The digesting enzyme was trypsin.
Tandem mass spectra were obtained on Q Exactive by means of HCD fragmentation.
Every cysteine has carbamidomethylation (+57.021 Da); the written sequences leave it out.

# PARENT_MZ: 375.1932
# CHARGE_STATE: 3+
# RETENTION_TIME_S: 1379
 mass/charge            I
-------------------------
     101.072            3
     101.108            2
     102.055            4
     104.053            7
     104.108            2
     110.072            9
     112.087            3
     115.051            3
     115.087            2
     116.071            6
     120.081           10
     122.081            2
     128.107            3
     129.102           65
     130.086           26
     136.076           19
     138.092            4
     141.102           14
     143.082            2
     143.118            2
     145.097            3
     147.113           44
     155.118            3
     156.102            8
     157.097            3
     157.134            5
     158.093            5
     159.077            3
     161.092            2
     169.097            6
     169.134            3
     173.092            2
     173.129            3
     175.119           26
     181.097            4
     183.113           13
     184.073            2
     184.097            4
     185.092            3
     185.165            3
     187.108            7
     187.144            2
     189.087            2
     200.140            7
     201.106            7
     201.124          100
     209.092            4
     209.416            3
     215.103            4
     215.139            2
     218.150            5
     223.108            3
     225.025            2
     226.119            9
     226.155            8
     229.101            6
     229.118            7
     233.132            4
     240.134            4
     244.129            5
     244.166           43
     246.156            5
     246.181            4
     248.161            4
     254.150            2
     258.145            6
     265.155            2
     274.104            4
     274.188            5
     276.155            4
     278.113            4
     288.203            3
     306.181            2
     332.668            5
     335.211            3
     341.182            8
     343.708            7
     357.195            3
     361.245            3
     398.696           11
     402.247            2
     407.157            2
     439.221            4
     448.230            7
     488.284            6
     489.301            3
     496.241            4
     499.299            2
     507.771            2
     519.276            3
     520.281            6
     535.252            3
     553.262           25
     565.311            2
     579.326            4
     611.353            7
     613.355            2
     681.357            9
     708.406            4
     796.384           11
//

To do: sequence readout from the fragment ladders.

With a charge of 3+, the precursor at m/z 375.1932 amounts to 1122.558 Da as a neutral molecule.

Reading the y ions from the C-terminus, with water plus a proton (19.018) as the start:
y1 147.113: +128.095 = K
y2 276.155: +129.042 = E
y3 439.221: +163.066 = Y
y4 496.241: +57.020 = G
y5 553.262: +57.021 = G
y6 681.357: +128.095 = K
y7 796.384: +115.027 = D
From the end of the y ladder to the whole peptide (MH+): 327.18 = a stretch of undetermined residues

Together the steps give <gap 327.18>DKGGYEK, with each open stretch written as its mass.

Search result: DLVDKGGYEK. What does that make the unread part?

327.18 = DLV (calculated 327.179)
Peptide mass: 1122.556 Da (calculated).

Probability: 99%
Assigned peaks:
- K immonium, 101.108
- E immonium, 102.055
- y1-H2O, 129.102
- y1-NH3, 130.086
- Y immonium, 136.076
- y1, 147.113
- a2, 201.124
- b2, 229.118
- y2-H2O, 258.145
- y2, 276.155
- GGY internal, 278.113
- y6-NH3^2, 332.668
- y6^2, 341.182
- y7^2, 398.696
- GGYE internal, 407.157
- y3, 439.221
- y8^2, 448.230
- y4, 496.241
- y5-H2O, 535.252
- y5, 553.262
- y6, 681.357
- y7, 796.384